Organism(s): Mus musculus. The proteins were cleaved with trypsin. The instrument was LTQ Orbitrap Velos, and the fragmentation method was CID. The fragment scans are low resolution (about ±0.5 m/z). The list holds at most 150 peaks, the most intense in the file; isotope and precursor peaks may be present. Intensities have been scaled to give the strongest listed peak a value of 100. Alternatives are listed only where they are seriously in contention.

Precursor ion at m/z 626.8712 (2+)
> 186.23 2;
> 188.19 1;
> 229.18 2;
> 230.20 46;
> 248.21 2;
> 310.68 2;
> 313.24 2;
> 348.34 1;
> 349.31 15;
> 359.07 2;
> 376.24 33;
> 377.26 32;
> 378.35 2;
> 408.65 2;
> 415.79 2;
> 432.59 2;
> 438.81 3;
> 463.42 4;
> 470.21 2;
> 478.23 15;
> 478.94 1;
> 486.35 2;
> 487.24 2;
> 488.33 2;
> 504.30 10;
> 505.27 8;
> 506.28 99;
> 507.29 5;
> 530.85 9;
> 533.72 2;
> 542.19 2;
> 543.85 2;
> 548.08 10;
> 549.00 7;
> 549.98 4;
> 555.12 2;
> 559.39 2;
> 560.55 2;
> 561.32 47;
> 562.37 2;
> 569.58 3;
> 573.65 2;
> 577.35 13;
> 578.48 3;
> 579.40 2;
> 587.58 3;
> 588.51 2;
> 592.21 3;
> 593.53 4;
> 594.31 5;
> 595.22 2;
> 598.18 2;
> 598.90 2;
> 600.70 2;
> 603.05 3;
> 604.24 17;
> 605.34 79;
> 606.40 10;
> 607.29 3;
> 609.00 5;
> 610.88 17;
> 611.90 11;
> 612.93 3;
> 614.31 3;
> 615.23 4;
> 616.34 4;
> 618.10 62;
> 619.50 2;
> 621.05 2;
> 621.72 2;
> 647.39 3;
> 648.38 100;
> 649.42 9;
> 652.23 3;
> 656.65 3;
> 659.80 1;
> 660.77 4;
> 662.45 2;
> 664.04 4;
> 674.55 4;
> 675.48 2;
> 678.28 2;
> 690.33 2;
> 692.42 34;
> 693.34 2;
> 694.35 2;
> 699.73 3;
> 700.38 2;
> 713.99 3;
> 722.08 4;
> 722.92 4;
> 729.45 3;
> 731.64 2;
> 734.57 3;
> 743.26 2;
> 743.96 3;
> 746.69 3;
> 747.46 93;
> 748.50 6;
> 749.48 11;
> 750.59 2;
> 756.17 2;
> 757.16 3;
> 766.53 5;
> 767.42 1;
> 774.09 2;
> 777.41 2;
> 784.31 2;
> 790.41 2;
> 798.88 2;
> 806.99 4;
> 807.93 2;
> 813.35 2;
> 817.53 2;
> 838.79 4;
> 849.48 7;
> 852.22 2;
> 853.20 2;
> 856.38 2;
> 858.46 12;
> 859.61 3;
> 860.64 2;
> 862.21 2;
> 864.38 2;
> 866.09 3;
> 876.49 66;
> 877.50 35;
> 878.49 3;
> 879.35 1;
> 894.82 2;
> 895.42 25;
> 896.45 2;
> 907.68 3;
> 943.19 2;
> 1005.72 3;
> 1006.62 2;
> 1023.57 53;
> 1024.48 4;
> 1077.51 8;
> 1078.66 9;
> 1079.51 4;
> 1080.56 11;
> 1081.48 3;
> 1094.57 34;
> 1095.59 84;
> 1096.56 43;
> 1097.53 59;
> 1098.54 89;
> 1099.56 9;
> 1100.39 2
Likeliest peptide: (+229.16)-FEVSGQK(+229.16) - very strong
Modified residues: a TMT 6/10/11-plex tag on the N-terminus and a TMT 6/10/11-plex tag on K7; Chemical formula: C51[13C]8H95N11[15N]2O16; Precursor error: +4.0 ppm; Intensity explained: 46%; Bonds covered: 6 of 6; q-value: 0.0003; Source protein: 1-acyl-sn-glycerol-3-phosphate acyltransferase beta (Agpat2, Q8K3K7); Residues whose order the peaks leave open: none
Identified fragments: [(349.31, "a1"), (376.24, "y1"), (478.23, "a2"), (486.35, "y2-H2O"), (504.30, "y2"), (506.28, "b2"), (507.29, "b2 isotope"), (561.32, "y3"), (562.37, "y3 isotope"), (577.35, "a3"), (605.34, "b3"), (606.40, "b3 isotope"), (618.10, "prec-H2O++"), (648.38, "y4"), (649.42, "y4 isotope"), (692.42, "b4"), (693.34, "b4 isotope"), (729.45, "y5-H2O"), (747.46, "y5"), (748.50, "y5 isotope"), (749.48, "b5"), (750.59, "b5 isotope"), (849.48, "a6"), (858.46, "y6-H2O"), (859.61, "y6-H2O isotope"), (876.49, "y6")]